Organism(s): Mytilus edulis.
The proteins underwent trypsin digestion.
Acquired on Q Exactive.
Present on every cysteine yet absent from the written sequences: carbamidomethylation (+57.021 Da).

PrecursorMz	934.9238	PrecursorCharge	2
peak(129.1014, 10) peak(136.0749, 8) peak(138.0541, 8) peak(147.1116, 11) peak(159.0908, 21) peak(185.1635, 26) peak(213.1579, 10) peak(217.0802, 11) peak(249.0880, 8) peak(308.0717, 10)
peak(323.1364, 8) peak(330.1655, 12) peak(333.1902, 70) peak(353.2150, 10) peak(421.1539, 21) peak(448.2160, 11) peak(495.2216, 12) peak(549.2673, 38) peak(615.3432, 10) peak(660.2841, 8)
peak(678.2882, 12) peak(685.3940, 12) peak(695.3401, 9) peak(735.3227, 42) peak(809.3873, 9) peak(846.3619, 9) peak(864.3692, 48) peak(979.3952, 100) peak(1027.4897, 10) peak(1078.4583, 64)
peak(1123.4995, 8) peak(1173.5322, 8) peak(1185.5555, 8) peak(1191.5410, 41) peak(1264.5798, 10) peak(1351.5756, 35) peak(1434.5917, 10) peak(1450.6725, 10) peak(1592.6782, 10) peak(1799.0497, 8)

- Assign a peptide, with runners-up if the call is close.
  VLGTM[Oxidation]CLVDEGETDWK - very strong, 99%

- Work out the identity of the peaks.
  * 147.1116 = y1
* 333.1902 = y2
* 448.2160 = y3
* 549.2673 = y4
* 735.3227 = y6
* 864.3692 = y7
* 979.3952 = y8
* 1078.4583 = y9
* 1351.5756 = y11
* 213.1579 = b2
* 678.2882 = b6
* 1191.5410 = b11
* 129.1014 = y1-H2O
* 846.3619 = y7-H2O
* 1592.6782 = y14-CH4SO
* 353.2150 = b4-H2O
* 660.2841 = b6-H2O
* 1173.5322 = b11-H2O
* 185.1635 = a2
* 217.0802 = internal TD
* 249.0880 = internal TM[Oxidation]
* 308.0717 = internal M[Oxidation]C
* 421.1539 = internal M[Oxidation]CL
* 159.0908 = imm W

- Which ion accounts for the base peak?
  The annotation at m/z 979.3952 is y8, which stands for the last 8 residues (DEGETDWK), charge 1+.

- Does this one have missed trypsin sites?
  None were missed.

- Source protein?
  Inorganic pyrophosphatase (MEDL_43869, A0A8S3TC42), residues 157 to 172.